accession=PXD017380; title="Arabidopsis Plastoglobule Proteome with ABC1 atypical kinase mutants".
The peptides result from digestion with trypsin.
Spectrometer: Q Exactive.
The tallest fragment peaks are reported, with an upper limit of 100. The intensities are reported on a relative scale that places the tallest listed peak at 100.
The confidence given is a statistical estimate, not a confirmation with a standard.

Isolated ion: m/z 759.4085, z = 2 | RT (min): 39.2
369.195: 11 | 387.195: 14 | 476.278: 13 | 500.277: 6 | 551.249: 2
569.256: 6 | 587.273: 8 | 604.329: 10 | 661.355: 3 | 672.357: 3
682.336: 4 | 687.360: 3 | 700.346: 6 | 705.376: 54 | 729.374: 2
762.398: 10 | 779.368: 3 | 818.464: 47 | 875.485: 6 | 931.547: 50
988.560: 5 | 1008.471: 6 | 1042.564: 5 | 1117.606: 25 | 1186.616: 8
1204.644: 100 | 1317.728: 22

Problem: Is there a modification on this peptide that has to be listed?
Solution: Yes; carbamidomethylation on E5.

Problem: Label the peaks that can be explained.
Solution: y4 = 476.278; y5 +Q = 604.329; y6 +T = 705.376; y7 +I = 818.464; y8 +L = 931.547; y9 +E[+57.0215] = 1117.606; y10 +S = 1204.644; y11 +I = 1317.728; b5 = 587.273; b6 +L = 700.346; y6-18 = 687.360; y10-18 = 1186.616; b5-18 = 569.256; b6-18 = 682.336; a6 = 672.357

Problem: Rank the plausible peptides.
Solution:
1) AEISE[+57.0215]LITQLESK | high, 90%

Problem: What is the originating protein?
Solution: Probable plastid-lipid-associated protein 1, chloroplastic (PAP1, O81439), residues 117 to 129 (not unique: other genes encoding it, 2).

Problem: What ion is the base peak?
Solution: Peak at m/z 1204.644, assigned y10: the last 10 residues (SELITQLESK), charge 1+.

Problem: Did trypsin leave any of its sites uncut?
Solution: The peptide contains none.